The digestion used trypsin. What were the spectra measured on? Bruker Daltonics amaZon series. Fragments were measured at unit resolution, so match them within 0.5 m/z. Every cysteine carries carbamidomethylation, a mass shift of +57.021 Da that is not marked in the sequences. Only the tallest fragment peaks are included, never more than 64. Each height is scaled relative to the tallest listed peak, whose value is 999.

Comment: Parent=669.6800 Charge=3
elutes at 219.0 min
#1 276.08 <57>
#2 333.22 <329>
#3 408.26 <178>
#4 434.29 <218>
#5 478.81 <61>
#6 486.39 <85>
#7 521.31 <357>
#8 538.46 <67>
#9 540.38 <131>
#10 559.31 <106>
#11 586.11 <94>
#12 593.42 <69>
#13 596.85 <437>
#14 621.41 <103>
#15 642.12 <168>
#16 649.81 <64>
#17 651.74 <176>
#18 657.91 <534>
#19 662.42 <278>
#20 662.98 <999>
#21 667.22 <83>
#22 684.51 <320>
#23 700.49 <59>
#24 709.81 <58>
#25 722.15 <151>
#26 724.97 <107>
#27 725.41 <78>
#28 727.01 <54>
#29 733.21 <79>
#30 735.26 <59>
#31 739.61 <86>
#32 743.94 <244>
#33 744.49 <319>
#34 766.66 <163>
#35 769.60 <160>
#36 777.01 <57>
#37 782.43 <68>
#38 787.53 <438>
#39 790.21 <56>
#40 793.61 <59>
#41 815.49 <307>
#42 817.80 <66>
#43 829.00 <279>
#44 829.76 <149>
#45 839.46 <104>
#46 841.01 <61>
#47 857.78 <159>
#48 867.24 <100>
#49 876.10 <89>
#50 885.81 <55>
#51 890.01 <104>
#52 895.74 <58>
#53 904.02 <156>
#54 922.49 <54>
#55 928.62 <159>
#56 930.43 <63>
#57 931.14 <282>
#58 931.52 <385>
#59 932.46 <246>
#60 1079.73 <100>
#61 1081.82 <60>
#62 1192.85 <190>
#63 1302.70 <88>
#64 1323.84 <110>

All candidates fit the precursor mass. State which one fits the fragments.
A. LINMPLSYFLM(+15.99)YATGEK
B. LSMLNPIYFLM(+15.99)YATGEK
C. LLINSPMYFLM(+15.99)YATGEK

It is B, LSMLNPIYFLM(+15.99)YATGEK.

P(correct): 0.99
Explained peaks: y2 = 276.08, y3 = 333.22, y7^2 = 408.26, y4 = 434.29, y9^2 = 538.46, b9^2 = 540.38, b5 = 559.31, b10^2 = 596.85, y12^2 = 724.97, b7 = 769.60, b13^2 = 787.53, y7 = 815.49, b14-18^2 = 829.00, b15-18^2 = 857.78, y15^2 = 904.02, y8 = 928.62, b16^2 = 931.14, b9 = 1079.73, b10 = 1192.85